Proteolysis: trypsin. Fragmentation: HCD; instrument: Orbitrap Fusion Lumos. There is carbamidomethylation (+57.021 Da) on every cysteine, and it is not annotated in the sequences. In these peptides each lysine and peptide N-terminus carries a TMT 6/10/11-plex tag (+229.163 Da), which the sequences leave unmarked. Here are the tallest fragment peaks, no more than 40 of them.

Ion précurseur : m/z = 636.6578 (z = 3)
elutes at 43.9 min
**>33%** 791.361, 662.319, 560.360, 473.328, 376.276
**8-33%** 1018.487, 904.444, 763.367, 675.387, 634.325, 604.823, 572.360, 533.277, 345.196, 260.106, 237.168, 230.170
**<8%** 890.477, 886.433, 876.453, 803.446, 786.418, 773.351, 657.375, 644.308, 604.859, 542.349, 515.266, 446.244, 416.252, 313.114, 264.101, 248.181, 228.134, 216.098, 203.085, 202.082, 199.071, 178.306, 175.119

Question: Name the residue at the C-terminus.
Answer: Lysine, K.

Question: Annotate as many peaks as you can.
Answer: {"791.36": "b5", "473.33": "y2", "376.28": "y1", "662.32": "b4", "560.36": "y3", "675.39": "y4", "230.17": "cleaved tag", "904.44": "b6", "763.37": "a5", "345.20": "b1", "533.28": "b3", "1018.49": "b7", "237.17": "y2 2+", "634.33": "a4", "876.45": "a6", "446.24": "b2", "515.27": "b3-H2O", "657.38": "y4-H2O", "773.35": "b5-H2O", "890.48": "y6", "202.08": "int NS", "216.10": "int SQ", "786.42": "y5-NH3", "228.13": "int LN", "542.35": "y3-H2O", "644.31": "b4-H2O", "886.43": "b6-H2O", "803.45": "y5"}

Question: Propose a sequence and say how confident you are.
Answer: DTSEELNSQDSPK
Match probability: 0.99
Next best: -

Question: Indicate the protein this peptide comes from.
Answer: Na(+)/H(+) exchange regulatory cofactor NHE-RF1 (Nherf1, P70441), residues 287 to 299.

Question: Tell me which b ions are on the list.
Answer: b1, b2, b3, b4, b5, b6 and b7.